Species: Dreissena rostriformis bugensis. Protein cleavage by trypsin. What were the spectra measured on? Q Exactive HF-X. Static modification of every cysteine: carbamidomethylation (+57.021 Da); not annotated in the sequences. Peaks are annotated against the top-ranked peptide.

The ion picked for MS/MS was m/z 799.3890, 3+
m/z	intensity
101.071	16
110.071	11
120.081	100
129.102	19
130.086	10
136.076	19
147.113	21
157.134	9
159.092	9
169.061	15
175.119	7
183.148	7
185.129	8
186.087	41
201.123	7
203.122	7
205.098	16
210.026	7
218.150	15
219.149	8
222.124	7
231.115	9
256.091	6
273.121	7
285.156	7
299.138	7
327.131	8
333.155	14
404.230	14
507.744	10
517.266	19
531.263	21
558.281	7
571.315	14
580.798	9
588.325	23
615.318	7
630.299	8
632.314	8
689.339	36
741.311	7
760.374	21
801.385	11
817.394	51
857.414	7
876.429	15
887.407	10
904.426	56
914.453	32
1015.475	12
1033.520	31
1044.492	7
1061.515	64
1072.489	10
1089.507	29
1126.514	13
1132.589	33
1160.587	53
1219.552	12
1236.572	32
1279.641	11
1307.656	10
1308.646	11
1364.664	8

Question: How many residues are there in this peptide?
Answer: 22 residues long.

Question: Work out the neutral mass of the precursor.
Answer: M = (m/z − 1.00728) × 3 = 2395.145 Da.

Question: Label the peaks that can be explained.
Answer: 147.113: y1+ +K, 218.150: y2+ +A, 404.230: y3+ +W, 632.314: y5+ +NN, 689.339: y6+ +G, 760.374: y7+ +A, 817.394: y8+ +G, 904.426: y9+ +S, 1089.507: y11+ +GQ, 1236.572: y12+ +F, 186.087: b2+ +GQ, 285.156: b3+ +V, 588.325: b5+ +FR, 914.453: b8+ +PDN, 1061.515: b9+ +F, 531.263: b9++, 1160.587: b10+ +V, 580.798: b10++, 1307.656: b11+ +F, 1364.664: b12+ +G, 129.102: y1-H2O+, 130.086: y1-NH3+, 201.123: y2-NH3+, 887.407: y9-NH3+, 507.744: y10-H2O++, 1072.489: y11-NH3+, 1219.552: y12-NH3+, 169.061: b2-NH3+, 1044.492: b9-NH3+, 1033.520: a9+, 1132.589: a10+, 205.098: internal-FG, 273.121: internal-GQS, 327.131: internal-PDN, 333.155: internal-FGQ, 101.071: immonium Q, 120.081: immonium F, 159.092: immonium W

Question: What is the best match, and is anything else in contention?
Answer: GQVFRPDNFVFGQSGAGNNWAK
Match probability: 99%

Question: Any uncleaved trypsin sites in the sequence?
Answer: Missed cleavages: none.